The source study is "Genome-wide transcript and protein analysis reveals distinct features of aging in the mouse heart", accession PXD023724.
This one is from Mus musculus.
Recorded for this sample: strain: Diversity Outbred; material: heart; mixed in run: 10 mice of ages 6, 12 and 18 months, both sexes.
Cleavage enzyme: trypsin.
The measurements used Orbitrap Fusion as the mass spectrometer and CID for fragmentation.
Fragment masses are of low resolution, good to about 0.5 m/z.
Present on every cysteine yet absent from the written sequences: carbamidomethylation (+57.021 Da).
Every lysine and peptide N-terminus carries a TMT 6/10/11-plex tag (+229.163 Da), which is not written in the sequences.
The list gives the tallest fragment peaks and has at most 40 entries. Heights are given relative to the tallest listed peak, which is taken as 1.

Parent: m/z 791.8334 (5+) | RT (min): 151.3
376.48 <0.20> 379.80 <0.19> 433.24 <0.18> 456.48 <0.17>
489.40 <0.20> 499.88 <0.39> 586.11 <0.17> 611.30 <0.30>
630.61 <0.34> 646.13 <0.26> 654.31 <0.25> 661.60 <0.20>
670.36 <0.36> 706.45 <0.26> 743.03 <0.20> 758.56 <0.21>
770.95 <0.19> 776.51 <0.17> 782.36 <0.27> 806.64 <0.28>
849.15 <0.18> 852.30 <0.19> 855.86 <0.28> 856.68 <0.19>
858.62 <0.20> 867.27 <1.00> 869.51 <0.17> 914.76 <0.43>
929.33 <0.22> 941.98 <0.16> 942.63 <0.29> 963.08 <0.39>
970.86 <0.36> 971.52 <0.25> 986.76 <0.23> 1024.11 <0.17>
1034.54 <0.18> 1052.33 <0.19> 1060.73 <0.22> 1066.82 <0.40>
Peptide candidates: no peptide assigned
Precursor neutral mass: 3954.131 Da